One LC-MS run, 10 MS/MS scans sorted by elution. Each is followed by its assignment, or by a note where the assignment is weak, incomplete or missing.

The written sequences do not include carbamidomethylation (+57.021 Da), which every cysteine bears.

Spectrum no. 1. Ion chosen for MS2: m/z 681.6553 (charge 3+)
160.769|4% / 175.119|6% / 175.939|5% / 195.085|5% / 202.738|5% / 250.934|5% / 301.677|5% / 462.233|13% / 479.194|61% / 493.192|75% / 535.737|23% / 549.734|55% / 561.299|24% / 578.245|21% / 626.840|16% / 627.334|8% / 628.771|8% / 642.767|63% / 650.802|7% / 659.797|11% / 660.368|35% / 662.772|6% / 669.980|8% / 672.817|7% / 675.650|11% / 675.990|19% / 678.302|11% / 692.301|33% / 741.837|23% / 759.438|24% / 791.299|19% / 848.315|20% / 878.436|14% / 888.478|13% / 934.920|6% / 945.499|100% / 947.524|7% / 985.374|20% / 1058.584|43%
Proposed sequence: GW(diox)RDEDGHLGEVVVSAER
Confidence: 0.80
Measured neutral mass: 2041.944 Da
Assigned peaks:
ion	m/z
y1	175.119
y4	462.233
b8²⁺	493.192
b9²⁺	549.734
y5	561.299
b10²⁺	578.245
y12²⁺	626.840
b11²⁺	642.767
y6	660.368
p-H2O³⁺	675.650
p-H2O³⁺ isotope	675.990
b12²⁺	692.301
b13²⁺	741.837
y7	759.438
b6	791.299
b7	848.315
y8	888.478
b17²⁺	934.920
y9	945.499
b8	985.374
y10	1058.584

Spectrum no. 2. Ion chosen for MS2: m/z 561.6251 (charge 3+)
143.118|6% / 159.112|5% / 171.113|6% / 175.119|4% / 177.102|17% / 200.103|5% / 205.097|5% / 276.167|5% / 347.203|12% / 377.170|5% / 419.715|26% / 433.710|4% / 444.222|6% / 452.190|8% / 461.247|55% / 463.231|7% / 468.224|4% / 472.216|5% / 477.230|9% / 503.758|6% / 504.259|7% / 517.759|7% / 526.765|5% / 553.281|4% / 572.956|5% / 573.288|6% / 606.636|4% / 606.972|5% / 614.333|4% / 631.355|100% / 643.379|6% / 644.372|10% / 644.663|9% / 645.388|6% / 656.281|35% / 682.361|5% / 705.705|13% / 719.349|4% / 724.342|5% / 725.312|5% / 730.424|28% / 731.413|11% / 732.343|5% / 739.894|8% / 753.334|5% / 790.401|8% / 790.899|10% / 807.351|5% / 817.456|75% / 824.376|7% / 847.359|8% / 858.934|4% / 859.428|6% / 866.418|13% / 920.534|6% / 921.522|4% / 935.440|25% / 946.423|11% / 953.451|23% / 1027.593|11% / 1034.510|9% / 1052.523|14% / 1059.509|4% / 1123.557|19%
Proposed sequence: GFAN(deam)HQPLSVAVNATR
Confidence: 0.50
Runners-up: GFANHQ(deam)PLSVAVNATR 0.50
The fragments leave the site open.
Protein: Transport permease protein (drrB, A0A0D8FX84)
Protein positions: 217-232
Measured neutral mass: 1681.853 Da
Assigned peaks (first sequence):
ion	m/z
internal VA-CO	143.118
internal VA	171.113
y1	175.119
a2	177.102
b2	205.097
y2	276.167
y3	347.203
b7²⁺	377.170
b8²⁺	433.710
y4-NH3	444.222
internal AN(deam)HQ	452.190
y4	461.247
b9-H2O²⁺	468.224
b9²⁺	477.230
b10-H2O²⁺	517.759
b10²⁺	526.765
b11-H2O²⁺	553.281
y6-NH3	614.333
y6	631.355
b6	656.281
y7	730.424
y14²⁺	739.894
b7	753.334
y8	817.456
b8	866.418
b9-H2O	935.440
b9	953.451
y10	1027.593
b10-H2O	1034.510
b10	1052.523
b11	1123.557

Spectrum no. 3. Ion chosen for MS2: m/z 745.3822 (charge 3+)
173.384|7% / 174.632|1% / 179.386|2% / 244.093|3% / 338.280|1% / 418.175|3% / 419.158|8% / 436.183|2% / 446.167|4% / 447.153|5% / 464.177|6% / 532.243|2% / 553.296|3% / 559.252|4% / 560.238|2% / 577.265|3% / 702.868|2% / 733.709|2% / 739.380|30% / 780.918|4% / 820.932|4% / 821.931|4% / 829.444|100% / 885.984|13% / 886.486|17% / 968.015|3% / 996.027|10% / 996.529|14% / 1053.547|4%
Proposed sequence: QN(deam)GYIPGVRPGQATQQYLSR
Confidence: 0.90
Cleavages seen: 6 of 19
Protein: Protein translocase subunit SecY (secY, A0A0D8FYR4)
Protein positions: 345-364
Measured neutral mass: 2233.125 Da
Assigned peaks:
ion	m/z
b2	244.093
a4	436.183
b4-H2O	446.167
b4-NH3	447.153
b4	464.177
b5-H2O	559.252
b5-NH3	560.238
b5	577.265
y12²⁺	702.868
p-H2O³⁺	739.380
y14²⁺	780.918
y15-NH3²⁺	820.932
y15²⁺	829.444
y16²⁺	885.984
y16²⁺ isotope	886.486
y18²⁺	996.027
y18²⁺ isotope	996.529
y19²⁺	1053.547

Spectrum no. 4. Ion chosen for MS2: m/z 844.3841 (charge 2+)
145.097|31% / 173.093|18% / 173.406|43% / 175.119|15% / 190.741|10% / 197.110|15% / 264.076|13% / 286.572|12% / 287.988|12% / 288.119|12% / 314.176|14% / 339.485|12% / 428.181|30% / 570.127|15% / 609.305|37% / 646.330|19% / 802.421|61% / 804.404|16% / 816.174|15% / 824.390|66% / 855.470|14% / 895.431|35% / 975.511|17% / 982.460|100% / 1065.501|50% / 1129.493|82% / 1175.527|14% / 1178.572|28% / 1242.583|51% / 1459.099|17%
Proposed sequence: SATDALM(ox)SASQGFTQ(deam)R
Confidence: 0.85
Cleavages seen: 7 of 15
Protein: Chaperone protein DnaK (dnaK, A0A0D8FY77)
Protein positions: 558-573
Measured neutral mass: 1686.754 Da
Assigned peaks:
ion	m/z
internal AT-CO	145.097
internal AT	173.093
y1	175.119
internal ATD	288.119
b5-H2O	428.181
y5	609.305
y7	824.390
y8	895.431
y9	982.460
y10-CH4SO	1065.501
y10	1129.493
y11	1242.583

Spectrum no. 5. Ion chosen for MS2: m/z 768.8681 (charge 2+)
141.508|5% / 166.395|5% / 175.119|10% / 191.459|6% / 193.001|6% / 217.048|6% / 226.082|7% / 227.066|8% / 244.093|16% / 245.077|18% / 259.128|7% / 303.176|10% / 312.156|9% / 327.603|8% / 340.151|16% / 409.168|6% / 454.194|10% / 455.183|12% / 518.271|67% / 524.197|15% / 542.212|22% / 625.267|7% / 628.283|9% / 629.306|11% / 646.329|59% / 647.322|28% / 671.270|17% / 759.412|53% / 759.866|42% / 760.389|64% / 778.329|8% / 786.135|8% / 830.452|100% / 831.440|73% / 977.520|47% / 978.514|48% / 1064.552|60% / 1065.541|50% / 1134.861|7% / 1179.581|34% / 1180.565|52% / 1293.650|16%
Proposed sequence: not identified
Measured neutral mass: 1535.722 Da

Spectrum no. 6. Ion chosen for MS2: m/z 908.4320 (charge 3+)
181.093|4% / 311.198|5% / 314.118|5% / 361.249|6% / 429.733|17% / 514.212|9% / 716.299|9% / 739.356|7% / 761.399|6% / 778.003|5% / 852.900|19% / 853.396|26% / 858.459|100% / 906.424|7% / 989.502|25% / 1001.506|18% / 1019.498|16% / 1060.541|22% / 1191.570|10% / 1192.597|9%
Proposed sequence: TTDVTGSIMLPEGTEMAMPGDN(deam)ITIK
Confidence: 0.80
Measured neutral mass: 2722.274 Da
Assigned peaks:
ion	m/z
y3	361.249
y8²⁺	429.733
internal PEGTE	514.212
y7	761.399
y16²⁺	852.900
y16²⁺ isotope	853.396
y8	858.459
b9	906.424
y9	989.502
b10-H2O	1001.506
b10	1019.498
y10	1060.541
y11	1191.570

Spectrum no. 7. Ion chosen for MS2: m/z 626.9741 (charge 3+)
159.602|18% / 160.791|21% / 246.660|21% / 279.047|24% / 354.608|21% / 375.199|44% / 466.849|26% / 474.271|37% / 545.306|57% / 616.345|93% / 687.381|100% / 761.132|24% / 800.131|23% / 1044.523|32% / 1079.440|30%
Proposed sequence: SADFVN(deam)TVN(deam)EIAAAVAER
Confidence: 0.80
Measured neutral mass: 1877.900 Da
Assigned peaks:
ion	m/z
y3	375.199
y4	474.271
y5	545.306
y6	616.345
y7	687.381
y10	1044.523
b10	1079.440

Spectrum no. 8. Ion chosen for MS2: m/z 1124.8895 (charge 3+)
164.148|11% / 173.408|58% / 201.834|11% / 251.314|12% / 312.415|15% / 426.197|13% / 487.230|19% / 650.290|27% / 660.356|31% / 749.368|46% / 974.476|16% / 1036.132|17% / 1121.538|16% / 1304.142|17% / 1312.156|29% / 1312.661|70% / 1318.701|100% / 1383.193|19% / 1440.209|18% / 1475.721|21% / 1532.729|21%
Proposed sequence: SAWAAYVPGAFPDNVVSYSAPN(deam)ASTVVFQLNK via the M+1 peak
Confidence: 0.50
Measured neutral mass: 3371.647 Da (M+1 peak)
Assigned peaks:
ion	m/z
internal PDNV	426.197
b5	487.230
b6	650.290
b7	749.368
b10	974.476
b11	1121.538
y25²⁺	1312.156
y25²⁺ isotope	1312.661
y12	1318.701

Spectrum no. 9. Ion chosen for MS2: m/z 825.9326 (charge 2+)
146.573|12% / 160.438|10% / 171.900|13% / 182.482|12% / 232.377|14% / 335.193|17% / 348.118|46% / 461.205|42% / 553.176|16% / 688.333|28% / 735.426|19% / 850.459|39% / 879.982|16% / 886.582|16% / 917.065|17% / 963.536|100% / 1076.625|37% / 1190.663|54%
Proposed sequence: (fo)-FGDINILDSSLLTSK
Confidence: 0.90
Cleavages seen: 7 of 14
Protein: Uncharacterized protein (FEAC_18960, A0A0D8FVY4)
Protein positions: 527-541
Measured neutral mass: 1649.851 Da
Assigned peaks:
ion	m/z
y3	335.193
b3	348.118
b4	461.205
b6	688.333
y7	735.426
y8	850.459
y9	963.536
y10	1076.625
y11	1190.663

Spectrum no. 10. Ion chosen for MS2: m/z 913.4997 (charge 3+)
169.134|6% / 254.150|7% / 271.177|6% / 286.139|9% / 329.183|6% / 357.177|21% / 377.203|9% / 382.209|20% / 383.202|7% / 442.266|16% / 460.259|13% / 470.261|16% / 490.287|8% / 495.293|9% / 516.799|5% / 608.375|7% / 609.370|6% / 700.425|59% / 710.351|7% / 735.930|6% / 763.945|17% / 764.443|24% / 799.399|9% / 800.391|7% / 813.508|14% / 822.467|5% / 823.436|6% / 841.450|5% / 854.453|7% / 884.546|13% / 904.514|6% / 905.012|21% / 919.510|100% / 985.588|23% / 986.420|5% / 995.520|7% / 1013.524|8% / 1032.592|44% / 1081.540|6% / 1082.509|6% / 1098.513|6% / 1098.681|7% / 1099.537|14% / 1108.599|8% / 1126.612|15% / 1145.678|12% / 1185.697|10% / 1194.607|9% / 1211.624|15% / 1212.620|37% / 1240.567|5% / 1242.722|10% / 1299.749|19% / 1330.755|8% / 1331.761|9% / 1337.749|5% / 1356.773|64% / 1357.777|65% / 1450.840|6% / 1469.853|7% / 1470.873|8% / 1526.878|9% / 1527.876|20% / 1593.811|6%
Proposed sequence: IN(deam)SEGAQVGELLPVGQILPTSTSVSLK
Confidence: 0.45
Runners-up: INSEGAQ(deam)VGELLPVGQILPTSTSVSLK 0.35
The fragments leave the site open.
Measured neutral mass: 2737.477 Da
Assigned peaks (first sequence):
ion	m/z
internal PVG	254.150
internal VGE	286.139
internal PVGQ	382.209
y9²⁺	460.259
internal PVGQI	495.293
y10²⁺	516.799
internal PVGQIL	608.375
y15²⁺	763.945
y15²⁺ isotope	764.443
y8	822.467
y9	919.510
y10	1032.592
b11-NH3	1082.509
b11	1099.537
y11	1145.678
b12-H2O	1194.607
b12	1212.620
y13	1330.755
y13 isotope	1331.761
y15	1526.878
b16	1593.811

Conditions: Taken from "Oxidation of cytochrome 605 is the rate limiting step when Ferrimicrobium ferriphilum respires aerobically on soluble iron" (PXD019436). Sample organism: Ferrimicrobium acidiphilum DSM 19497. Conditions of this sample: strain: DSM 19497; material: cells. Digestion enzyme: trypsin. Note that the data were acquired on Orbitrap Fusion with HCD fragmentation.